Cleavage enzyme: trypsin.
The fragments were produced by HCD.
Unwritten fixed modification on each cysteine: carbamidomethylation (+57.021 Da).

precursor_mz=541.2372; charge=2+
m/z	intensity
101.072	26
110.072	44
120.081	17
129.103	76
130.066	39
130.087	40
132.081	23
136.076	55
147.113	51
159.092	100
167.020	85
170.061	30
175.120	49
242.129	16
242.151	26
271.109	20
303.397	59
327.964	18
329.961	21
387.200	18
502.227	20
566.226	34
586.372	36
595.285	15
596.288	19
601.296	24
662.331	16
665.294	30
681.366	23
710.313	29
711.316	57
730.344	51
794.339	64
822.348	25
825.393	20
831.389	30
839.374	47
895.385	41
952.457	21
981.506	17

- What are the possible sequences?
  WTEVDM(ox)ER [very strong, 99%]

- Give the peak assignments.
  159.092 = imm(W) | 175.120 = y1 | 387.200 = y3-CH4SO | 502.227 = y4-CH4SO | 566.226 = y4 | 601.296 = y5-CH4SO | 665.294 = y5 | 730.344 = y6-CH4SO | 794.339 = y6 | 831.389 = y7-CH4SO | 895.385 = y7

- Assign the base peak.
  Peak m/z 159.092 -> imm(W): the immonium ion of tryptophan.

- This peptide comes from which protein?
  Electron transfer flavoprotein-ubiquinone oxidoreductase (Etf-QO, Q7JWF1), residues 46 to 53.

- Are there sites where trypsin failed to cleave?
  No missed sites.